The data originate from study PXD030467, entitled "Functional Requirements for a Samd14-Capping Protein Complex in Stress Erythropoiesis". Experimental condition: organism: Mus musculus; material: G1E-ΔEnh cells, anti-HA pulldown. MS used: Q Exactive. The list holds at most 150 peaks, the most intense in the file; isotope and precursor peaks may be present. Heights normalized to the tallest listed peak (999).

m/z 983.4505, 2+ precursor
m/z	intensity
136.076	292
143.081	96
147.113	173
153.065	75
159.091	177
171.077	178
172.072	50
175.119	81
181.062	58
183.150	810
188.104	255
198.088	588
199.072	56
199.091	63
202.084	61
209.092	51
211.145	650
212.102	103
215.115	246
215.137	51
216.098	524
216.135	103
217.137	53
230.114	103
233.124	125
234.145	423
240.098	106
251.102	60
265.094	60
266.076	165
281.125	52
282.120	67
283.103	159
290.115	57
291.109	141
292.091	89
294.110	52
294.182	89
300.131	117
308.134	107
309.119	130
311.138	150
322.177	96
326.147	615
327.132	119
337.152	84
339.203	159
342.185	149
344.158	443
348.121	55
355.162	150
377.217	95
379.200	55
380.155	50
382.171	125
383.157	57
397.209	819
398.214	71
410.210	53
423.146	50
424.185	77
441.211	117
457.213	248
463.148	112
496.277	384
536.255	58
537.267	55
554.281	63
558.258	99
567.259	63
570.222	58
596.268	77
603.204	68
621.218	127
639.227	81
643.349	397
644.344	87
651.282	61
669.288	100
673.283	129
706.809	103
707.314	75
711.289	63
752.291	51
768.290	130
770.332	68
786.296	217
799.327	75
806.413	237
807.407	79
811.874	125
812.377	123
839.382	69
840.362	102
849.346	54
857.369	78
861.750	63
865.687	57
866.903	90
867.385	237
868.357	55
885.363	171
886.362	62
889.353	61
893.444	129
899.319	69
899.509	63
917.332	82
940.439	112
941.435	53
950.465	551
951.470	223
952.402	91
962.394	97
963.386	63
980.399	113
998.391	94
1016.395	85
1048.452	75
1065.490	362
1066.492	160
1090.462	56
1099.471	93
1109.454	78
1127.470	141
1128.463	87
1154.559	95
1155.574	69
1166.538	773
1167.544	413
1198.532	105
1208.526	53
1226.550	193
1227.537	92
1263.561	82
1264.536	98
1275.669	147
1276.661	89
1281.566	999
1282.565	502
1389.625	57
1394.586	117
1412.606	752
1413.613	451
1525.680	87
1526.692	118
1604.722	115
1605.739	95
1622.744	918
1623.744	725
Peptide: NTQPIMN[Deamidated]TN[Deamidated]GSYFVYSK (prob. 0.99)
PTMs: deamidation on N7 and deamidation on N9
Cleavages seen: 15 of 16
Precursor neutral mass: 1964.886 Da
Labelled peaks:
147.113	y1
234.145	y2
397.209	y3
496.277	y4
643.349	y5
806.413	y6
893.444	y7
950.465	y8
1065.490	y9
1166.538	y10
1281.566	y11
1412.606	y12
706.809	y12++
1525.680	y13
1622.744	y14
811.874	y14++
216.098	b2
344.158	b3
441.211	b4
216.135	y2-H2O
379.200	y3-H2O
1263.561	y11-H2O
1264.536	y11-NH3
1394.586	y12-H2O
1604.722	y14-H2O
866.903	y15-H2O++
867.385	y15-NH3++
198.088	b2-H2O
199.072	b2-NH3
326.147	b3-H2O
327.132	b3-NH3
424.185	b4-NH3
537.267	b5-NH3
188.104	a2
183.150	internal PI-CO
211.145	internal PI
212.102	internal TQ-H2O
230.114	internal TQ
251.102	internal SY
311.138	internal YF
339.203	internal QPI
342.185	internal PIM
348.121	internal MN[Deamidated]T
410.210	internal YFV
423.146	internal N[Deamidated]GSY
457.213	internal PIMN[Deamidated]
463.148	internal MN[Deamidated]TN[Deamidated]
558.258	internal PIMN[Deamidated]T
673.283	internal PIMN[Deamidated]TN[Deamidated]
136.076	immonium Y
199.091	b2-H2O 13C
398.214	y3 13C
644.344	y5 13C
707.314	y12++ 13C
807.407	y6 13C
812.377	y14++ 13C
951.470	y8 13C
1066.492	y9 13C
1167.544	y10 13C
1282.565	y11 13C
1413.613	y12 13C
1526.692	y13 13C
1605.739	y14-H2O 13C
1623.744	y14 13C